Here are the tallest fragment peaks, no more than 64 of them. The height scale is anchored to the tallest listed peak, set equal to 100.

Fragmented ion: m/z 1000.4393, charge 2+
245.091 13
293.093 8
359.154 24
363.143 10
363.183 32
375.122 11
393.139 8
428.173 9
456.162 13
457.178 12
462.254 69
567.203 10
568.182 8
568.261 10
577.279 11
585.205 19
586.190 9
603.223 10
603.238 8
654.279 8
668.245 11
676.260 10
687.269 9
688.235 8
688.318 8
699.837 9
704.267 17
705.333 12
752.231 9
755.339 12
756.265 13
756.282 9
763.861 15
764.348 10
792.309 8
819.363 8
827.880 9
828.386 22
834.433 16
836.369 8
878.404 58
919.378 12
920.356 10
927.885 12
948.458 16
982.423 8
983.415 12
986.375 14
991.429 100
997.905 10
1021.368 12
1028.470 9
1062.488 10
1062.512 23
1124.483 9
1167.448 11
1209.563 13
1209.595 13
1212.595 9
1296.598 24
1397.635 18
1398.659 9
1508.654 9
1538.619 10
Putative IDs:
#1 EDTQETSFNDKQDVSEK: confident, 99%
Modifications: none | Theoretical neutral mass: 1998.8654 Da | Error: -0.7 ppm | Bond coverage: 13 of 16 | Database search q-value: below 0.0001 | Protein match: Neutrophilic granule protein (Ngp, O08692) | Measured neutral mass: 1998.864 Da | Residues the ladder does not order: E1-D2, S15-K17
Fragment matches:
245.091 13 unknown
293.093 8 unknown
359.154 24 internal-TQE
363.143 10 unknown
363.183 32 y_3
375.122 11 unknown
393.139 8 unknown
428.173 9 unknown
456.162 13 unknown
457.178 12 unknown
462.254 69 y_4
567.203 10 unknown
568.182 8 unknown
568.261 10 unknown
577.279 11 y_5
585.205 19 b_5-H2O
586.190 9 b_5-NH3
603.223 10 b_5
603.238 8 unknown
654.279 8 unknown
668.245 11 unknown
676.260 10 unknown
687.269 9 unknown
688.235 8 unknown
688.318 8 y_6-NH3
699.837 9 unknown
704.267 17 b_6
705.333 12 y_6
752.231 9 unknown
755.339 12 y_13-NH3 2+
756.265 13 unknown
756.282 9 unknown
763.861 15 y_13 2+
764.348 10 unknown
792.309 8 unknown
819.363 8 b_14 2+
827.880 9 y_14 2+
828.386 22 unknown
834.433 16 unknown
836.369 8 unknown
878.404 58 y_15 2+
919.378 12 unknown
920.356 10 b_8-H2O
927.885 12 unknown
948.458 16 y_8
982.423 8 unknown
983.415 12 unknown
986.375 14 unknown
991.429 100 precursor-H2O 2+
997.905 10 unknown
1021.368 12 unknown
1028.470 9 unknown
1062.488 10 unknown
1062.512 23 y_9
1124.483 9 unknown
1167.448 11 b_10
1209.563 13 y_10
1209.595 13 unknown
1212.595 9 unknown
1296.598 24 y_11
1397.635 18 y_12
1398.659 9 unknown
1508.654 9 unknown
1538.619 10 b_13

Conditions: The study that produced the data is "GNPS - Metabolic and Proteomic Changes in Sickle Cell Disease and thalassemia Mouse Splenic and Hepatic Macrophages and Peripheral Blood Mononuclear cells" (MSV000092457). Species: Mus musculus. The sample: material: spleen macrophages; health: beta-thalassemia; genotype: Hbbth3/+ (heterozygous beta1/beta2 globin deletion). The digestion used trypsin. Instrument of acquisition: timsTOF Pro 2.